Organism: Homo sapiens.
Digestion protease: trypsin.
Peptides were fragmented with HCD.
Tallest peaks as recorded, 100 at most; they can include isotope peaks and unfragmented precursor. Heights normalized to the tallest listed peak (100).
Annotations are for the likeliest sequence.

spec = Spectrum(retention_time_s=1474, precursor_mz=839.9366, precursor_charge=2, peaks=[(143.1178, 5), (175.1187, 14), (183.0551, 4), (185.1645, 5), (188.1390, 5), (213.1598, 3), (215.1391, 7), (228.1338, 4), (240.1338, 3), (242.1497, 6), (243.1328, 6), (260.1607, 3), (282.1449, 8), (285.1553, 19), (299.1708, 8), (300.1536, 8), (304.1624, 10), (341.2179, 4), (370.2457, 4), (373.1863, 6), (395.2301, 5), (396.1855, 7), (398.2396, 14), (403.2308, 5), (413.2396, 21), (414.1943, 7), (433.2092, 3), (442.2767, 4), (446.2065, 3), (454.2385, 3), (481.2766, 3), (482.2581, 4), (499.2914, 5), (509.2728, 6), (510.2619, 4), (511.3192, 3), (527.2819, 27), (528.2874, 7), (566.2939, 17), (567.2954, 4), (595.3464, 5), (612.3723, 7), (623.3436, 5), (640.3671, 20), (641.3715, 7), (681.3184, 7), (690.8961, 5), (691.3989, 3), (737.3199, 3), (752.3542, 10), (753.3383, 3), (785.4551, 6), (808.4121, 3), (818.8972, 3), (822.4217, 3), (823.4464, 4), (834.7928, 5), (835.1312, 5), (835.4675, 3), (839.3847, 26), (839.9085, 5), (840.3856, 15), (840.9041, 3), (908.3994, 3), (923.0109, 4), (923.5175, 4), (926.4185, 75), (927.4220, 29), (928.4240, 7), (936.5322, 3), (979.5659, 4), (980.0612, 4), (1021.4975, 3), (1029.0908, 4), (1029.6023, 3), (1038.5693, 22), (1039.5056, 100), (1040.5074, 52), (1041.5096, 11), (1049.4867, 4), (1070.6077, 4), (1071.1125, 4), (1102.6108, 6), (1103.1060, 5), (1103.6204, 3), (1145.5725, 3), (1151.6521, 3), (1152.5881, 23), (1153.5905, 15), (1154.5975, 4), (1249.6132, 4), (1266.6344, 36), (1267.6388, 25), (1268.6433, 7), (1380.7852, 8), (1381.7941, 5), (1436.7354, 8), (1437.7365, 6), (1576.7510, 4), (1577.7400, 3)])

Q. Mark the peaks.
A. 175.12 (y1 +R); 304.16 (y2 +E); 403.23 (y3 +V); 566.29 (y4 +Y); 681.32 (y5 +D); 752.35 (y6 +A); 926.42 (y8 +SS); 1039.51 (y9 +L); 1152.59 (y10 +I); 1266.63 (y11 +N); 1436.74 (y12 +K(+42.01)); 243.13 (b2 +IE); 413.24 (b3 +K(+42.01)); 527.28 (b4 +N); 640.37 (b5 +I); 908.40 (y8-H2O); 1021.50 (y9-H2O); 1249.61 (y11-NH3); 395.23 (b3-H2O); 509.27 (b4-H2O); 510.26 (b4-NH3); 623.34 (b5-NH3); 823.45 (b7-NH3); 215.14 (a2); 612.37 (a5); 228.13 (internal NI); 282.14 (internal EK(+42.01)-H2O); 285.16 (internal K(+42.01)N); 300.15 (internal EK(+42.01)); 341.22 (internal NIL); 398.24 (internal K(+42.01)NI); 143.12 (imm. K(ac)); 528.29 (b4 isotope); 567.30 (y4 isotope); 641.37 (b5 isotope); 927.42 (y8 isotope); 928.42 (y8 2nd isotope); 1040.51 (y9 isotope); 1041.51 (y9 2nd isotope); 1153.59 (y10 isotope); 1154.60 (y10 2nd isotope); 1267.64 (y11 isotope); 1268.64 (y11 2nd isotope); 1437.74 (y12 isotope)

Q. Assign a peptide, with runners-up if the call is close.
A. {"IEK(+42.01)NILSSADYVER": "high, 90%", "(+42.01)-IEKNILSSADYVER": "very low, 5%"}
These differ only in where the modification sits.